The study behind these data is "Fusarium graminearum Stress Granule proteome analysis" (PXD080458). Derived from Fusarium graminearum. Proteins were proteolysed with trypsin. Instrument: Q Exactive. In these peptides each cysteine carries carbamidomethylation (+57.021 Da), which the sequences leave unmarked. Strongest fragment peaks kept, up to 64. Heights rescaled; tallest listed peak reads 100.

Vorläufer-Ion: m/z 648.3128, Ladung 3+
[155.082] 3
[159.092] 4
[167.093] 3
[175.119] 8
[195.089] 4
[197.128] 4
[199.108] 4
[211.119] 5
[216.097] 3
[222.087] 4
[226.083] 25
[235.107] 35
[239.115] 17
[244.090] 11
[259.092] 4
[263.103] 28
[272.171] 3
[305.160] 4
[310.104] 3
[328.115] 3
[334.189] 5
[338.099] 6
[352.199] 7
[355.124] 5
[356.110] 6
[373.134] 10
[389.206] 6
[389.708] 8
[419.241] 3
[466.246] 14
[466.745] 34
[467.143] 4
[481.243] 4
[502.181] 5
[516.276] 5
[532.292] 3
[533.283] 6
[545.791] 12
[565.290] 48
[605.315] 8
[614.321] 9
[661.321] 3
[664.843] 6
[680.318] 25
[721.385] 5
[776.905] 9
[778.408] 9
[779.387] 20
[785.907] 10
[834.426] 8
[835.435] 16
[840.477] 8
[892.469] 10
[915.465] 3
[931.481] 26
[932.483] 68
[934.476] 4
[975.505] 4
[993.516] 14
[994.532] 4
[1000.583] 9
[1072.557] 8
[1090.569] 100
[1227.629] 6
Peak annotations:
mz,ion
175.119,y1 +R
565.290,y4 +GWF
680.318,y5 +D
779.387,y6 +V
892.469,y7 +I
993.516,y8 +T
1090.569,y9 +P
545.791,y9 2+
1227.629,y10 +H
614.321,y10 2+
664.843,y11 2+ +T
721.385,y12 2+ +I
785.907,y13 2+ +E
244.090,b2 +[Acetyl]-SN
373.134,b3 +E
502.181,b4 +E
305.160,y2-NH3
975.505,y8-H2O
1072.557,y9-H2O
605.315,y10-H2O 2+
776.905,y13-H2O 2+
226.083,b2-H2O
355.124,b3-H2O
356.110,b3-NH3
216.097,a2
199.108,internal PT
211.119,internal TH-CO
239.115,internal TH
259.092,internal EE
334.189,internal ITH-H2O
352.199,internal ITH
481.243,internal EITH
159.092,Imm-W
Putative IDs: {"[Acetyl]-SNEEITHPTIVDGWFR": 0.99}
Modified residues: acetylation on the N-terminus; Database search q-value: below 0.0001; Neutral mass: 1941.917 Da
Likely also present: DFVPGPFNFPR, 2+, precursor 646.82. Ions: b2 263.103, y2 272.171, y3 419.241, y4 533.283, y7 834.426, y8 931.481